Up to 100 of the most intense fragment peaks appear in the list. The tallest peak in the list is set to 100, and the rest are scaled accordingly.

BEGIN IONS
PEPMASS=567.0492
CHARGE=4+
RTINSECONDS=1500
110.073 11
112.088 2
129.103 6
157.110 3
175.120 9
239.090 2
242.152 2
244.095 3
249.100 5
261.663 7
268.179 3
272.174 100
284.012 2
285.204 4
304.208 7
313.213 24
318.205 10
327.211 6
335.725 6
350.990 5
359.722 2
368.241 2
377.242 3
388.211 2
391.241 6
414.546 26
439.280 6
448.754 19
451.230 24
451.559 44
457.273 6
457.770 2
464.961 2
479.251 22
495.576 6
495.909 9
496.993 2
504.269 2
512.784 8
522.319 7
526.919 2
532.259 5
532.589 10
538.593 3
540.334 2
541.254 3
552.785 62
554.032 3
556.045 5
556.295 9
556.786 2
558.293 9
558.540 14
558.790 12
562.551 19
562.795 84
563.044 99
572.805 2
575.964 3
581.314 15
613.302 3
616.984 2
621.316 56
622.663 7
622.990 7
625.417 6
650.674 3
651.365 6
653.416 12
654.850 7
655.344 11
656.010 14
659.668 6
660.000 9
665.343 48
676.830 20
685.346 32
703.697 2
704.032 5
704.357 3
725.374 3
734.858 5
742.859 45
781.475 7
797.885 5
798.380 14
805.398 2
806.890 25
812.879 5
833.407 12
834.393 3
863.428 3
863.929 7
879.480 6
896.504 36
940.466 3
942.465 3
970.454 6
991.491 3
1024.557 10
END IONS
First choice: RKPGTLQDQHFSQANREPR, 99%
Molecular formula: C95H153N35O30
Theoretical neutral mass: 2264.1523 Da
Precursor mass error: +6.8 ppm
Bond coverage: 13 of 18
Protein: Taperin (TPRN, Q4KMQ1)
Residues: 507-525
Protein's organism: Homo sapiens
Observed mass: 2264.168 Da
Order not shown by the fragments: S12-E17
Identified fragments: H immonium 110.07; R-NH3 immonium 112.09; y1-H2O 157.11; y1 175.12; internal-LQ 242.15; internal-QD 244.10; b5-H2O(2+) 261.66; b2-NH3 268.18; y2 272.17; b2 285.20; b6-H2O(2+) 318.21; b6(2+) 327.21; b7(2+) 391.24; y10(3+) 414.55; b4 439.28; b8(2+) 448.75; y8(2+) 479.25; y12(3+) 495.58; y12(3+) isotope 495.91; b9-NH3(2+) 504.27; b9(2+) 512.78; b5-H2O 522.32; b5 540.33; y9(2+) 552.79; precursor-H2O(4+) 562.55; precursor-NH3(4+) 562.80; precursor-NH3(4+) isotope 563.04; b10-NH3(2+) 572.81; b10(2+) 581.31; y10(2+) 621.32; a6 625.42; b6 653.42; b11(2+) 654.85; b17(3+) 665.34; y11-NH3(2+) 676.83; y11(2+) 685.35; y18(3+) 703.70; y18(3+) isotope 704.03; y6-NH3 725.37; y12(2+) 742.86; b7 781.48; y13-H2O(2+) 797.89; y13-NH3(2+) 798.38; y13(2+) 806.89; y14(2+) 863.43; b8-NH3 879.48; b8 896.50; y8-NH3 940.47; y16(2+) 942.47; b9 1024.56

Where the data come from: The biological source of the sample is Homo sapiens. The digesting enzyme was trypsin. Fragmentation mode: HCD.